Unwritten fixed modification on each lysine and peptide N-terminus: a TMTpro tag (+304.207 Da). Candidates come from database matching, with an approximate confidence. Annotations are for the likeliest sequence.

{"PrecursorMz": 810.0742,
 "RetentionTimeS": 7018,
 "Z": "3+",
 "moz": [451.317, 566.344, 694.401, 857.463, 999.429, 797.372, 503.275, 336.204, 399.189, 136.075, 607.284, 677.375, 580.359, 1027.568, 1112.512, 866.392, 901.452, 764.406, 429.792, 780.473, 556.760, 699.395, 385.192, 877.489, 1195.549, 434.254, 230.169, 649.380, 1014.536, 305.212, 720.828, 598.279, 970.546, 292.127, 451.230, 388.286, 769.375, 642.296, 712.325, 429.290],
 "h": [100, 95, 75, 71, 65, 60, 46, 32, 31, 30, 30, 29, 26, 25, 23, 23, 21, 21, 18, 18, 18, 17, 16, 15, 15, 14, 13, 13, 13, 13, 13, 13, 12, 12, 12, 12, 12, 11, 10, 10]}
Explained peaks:
- 451.317: y1 +K
- 566.344: y2 +D
- 694.401: y3 +Q
- 857.463: y4 +Y
- 970.546: y5 +L
- 1027.568: y6 +G
- 434.254: b1 +E
- 797.372: b4 +S[Phospho]PV
- 999.429: b6 +SD
- 1112.512: b7 +L
- 677.375: y3-NH3
- 503.275: b2-H3PO4
- 699.395: b4-H3PO4
- 866.392: b5-H2O
- 901.452: b6-H3PO4
- 1014.536: b7-H3PO4
- 1195.549: b8-H2O
- 769.375: a4
- 292.127: internal YQ
- 136.075: immonium Y
- 305.212: tag ion
Peptide call: ES[Phospho]PVSDLTSTGLYQDK
Confidence in the match: near certain
Formula: C90[13C]14H169N20[15N]4O39P | Mass error: -2.5 ppm | Matched intensity: 70% | Cleavages seen: 10 of 15 | Observed mass: 2427.201 Da

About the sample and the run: Recorded for this sample: fraction: 5. Proteins were subjected to digestion with trypsin. The peptide ions were fragmented by HCD.